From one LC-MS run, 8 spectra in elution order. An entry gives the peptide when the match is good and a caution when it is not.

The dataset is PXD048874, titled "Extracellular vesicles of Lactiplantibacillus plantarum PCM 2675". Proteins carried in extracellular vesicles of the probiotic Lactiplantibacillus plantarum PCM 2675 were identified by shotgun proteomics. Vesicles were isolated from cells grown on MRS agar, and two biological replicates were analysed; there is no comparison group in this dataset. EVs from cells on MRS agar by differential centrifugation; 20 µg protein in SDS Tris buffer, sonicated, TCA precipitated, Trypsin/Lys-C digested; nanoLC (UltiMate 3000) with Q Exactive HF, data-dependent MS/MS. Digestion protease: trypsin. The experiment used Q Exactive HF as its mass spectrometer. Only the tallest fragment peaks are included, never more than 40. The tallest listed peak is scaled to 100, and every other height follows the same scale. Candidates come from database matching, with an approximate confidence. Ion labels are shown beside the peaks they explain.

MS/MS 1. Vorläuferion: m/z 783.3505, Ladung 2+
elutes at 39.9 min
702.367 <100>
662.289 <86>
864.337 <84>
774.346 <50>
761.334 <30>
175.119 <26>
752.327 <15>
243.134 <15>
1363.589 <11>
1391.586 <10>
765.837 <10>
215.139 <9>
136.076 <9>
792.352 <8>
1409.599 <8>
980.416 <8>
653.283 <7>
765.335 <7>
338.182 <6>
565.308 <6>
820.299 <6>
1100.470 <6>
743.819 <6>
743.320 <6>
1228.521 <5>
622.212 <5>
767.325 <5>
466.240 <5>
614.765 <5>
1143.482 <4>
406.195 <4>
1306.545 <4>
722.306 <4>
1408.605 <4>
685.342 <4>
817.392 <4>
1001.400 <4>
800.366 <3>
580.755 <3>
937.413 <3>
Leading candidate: none found

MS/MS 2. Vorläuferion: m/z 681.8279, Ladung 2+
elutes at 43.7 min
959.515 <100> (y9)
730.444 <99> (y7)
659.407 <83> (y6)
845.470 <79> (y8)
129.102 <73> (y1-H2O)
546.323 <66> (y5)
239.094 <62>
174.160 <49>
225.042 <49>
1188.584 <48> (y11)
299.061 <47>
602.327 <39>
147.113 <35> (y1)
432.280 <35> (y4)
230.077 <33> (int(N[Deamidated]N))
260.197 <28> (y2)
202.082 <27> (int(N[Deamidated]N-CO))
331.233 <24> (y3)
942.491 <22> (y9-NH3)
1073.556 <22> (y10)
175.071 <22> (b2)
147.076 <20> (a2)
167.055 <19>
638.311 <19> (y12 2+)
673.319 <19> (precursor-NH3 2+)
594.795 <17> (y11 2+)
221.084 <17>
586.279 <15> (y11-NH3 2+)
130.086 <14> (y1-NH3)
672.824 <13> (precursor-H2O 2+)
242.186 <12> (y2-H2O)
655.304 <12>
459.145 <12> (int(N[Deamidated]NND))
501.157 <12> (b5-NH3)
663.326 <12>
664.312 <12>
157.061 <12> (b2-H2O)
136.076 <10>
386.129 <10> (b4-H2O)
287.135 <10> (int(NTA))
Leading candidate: SSN[Deamidated]NNDALNTALK - 0.95

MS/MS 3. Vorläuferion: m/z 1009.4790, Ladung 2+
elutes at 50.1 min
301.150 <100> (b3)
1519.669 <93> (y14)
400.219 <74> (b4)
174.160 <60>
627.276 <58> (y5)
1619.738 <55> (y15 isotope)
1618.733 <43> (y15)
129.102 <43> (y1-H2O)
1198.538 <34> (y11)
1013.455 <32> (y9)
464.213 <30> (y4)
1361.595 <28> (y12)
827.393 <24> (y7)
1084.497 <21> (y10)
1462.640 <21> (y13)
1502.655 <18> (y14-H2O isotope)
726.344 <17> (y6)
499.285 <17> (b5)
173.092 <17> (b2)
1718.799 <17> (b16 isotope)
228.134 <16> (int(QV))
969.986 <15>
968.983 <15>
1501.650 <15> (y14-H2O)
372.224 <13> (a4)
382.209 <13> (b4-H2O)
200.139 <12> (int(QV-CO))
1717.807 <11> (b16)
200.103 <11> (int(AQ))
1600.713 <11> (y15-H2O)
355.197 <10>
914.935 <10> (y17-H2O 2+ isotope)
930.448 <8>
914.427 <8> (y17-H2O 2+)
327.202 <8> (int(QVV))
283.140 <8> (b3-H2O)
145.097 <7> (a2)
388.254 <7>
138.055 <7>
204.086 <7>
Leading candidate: TAQVVGTYNAGETVYYN[Ammonia-loss]GK - 0.50

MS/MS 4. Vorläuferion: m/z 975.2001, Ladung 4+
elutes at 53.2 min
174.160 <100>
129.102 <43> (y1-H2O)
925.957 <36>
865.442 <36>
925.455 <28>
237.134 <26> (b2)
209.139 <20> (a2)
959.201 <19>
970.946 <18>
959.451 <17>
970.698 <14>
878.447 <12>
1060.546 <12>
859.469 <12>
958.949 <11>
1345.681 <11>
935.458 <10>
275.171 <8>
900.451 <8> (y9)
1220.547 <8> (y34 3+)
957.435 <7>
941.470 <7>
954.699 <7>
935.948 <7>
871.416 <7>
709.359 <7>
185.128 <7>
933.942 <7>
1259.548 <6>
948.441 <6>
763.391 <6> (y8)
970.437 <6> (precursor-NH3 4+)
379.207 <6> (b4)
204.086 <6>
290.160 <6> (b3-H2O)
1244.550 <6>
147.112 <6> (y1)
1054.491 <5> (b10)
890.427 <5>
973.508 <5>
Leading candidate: HVAAFEVDNAGM[Oxidation]TEAQQDKYVDLFDNAHTNAATGTK at M+2 - 0.35; HVAAFEVDNAGM[Oxidation]TEAQQDKYVDLFDN[Deamidated]AHTNAATGTK at M+1 - 0.15

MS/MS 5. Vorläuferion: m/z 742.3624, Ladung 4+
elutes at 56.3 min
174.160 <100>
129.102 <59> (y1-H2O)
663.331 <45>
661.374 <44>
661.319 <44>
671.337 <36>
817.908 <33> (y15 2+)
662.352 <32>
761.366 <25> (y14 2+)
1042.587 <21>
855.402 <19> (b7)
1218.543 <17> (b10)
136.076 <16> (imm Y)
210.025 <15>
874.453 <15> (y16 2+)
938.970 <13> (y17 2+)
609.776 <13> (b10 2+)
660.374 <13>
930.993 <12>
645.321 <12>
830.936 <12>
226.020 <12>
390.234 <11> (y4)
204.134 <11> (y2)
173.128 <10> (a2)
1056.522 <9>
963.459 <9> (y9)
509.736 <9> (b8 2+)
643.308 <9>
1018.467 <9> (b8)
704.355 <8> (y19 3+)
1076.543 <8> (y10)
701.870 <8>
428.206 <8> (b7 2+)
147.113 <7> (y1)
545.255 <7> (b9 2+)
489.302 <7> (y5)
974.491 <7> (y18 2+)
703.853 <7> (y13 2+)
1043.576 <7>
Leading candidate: TVEHM[Oxidation]LQYAEIIDSDKIDETEVSVGK at M+1 - 0.99

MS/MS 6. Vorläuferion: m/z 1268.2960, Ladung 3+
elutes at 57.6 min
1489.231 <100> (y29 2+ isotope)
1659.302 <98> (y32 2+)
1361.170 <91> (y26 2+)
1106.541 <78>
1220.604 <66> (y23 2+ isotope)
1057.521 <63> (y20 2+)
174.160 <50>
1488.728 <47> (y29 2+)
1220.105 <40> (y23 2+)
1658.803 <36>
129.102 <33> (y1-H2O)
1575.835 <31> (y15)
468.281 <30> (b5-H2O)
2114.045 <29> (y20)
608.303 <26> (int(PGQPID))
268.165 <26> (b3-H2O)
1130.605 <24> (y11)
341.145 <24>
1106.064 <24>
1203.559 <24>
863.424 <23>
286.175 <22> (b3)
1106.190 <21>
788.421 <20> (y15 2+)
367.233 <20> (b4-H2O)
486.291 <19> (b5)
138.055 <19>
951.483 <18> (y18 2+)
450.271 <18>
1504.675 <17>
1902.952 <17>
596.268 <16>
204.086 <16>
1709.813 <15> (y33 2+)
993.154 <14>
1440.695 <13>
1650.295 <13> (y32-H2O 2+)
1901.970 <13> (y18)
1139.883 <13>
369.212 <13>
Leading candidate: LATVTPEN[Deamidated]PGTPGQPIDPDNPDGPKYPVGTTAQDLTK - 0.65; LATVTPENPGTPGQPIDPDNPDGPKYPVGTTAQDLTK at M+1 - 0.25

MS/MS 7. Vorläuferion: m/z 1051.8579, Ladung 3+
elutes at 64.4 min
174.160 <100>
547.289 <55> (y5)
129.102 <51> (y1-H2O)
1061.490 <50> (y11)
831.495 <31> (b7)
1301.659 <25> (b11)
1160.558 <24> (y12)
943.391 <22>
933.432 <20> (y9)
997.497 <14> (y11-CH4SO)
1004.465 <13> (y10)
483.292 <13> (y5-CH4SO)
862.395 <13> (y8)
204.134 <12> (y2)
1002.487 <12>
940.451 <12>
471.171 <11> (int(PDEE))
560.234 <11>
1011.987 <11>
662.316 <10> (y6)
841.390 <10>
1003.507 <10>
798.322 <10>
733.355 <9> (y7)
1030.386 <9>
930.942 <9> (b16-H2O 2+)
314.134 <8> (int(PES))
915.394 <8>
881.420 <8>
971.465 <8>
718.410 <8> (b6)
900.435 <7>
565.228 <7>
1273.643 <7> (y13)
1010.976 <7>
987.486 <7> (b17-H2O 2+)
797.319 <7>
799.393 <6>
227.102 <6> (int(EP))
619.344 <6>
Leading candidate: IVTFKELPDEEPESYTIVGAAEADPM[Oxidation]VGK at M+2 - 0.90

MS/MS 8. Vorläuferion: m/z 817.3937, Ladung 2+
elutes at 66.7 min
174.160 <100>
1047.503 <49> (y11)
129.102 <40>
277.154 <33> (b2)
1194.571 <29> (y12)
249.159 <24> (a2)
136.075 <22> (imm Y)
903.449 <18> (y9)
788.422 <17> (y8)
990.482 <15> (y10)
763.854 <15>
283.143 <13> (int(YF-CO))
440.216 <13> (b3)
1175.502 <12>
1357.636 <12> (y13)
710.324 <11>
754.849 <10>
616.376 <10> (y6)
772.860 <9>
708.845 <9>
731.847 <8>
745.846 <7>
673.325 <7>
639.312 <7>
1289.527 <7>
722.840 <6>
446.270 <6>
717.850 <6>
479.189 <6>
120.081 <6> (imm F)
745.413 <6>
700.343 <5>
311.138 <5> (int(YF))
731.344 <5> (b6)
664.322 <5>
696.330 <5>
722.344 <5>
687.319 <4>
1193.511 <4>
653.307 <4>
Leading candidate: LYYFGSN[Deamidated]GDAISGLR - 0.99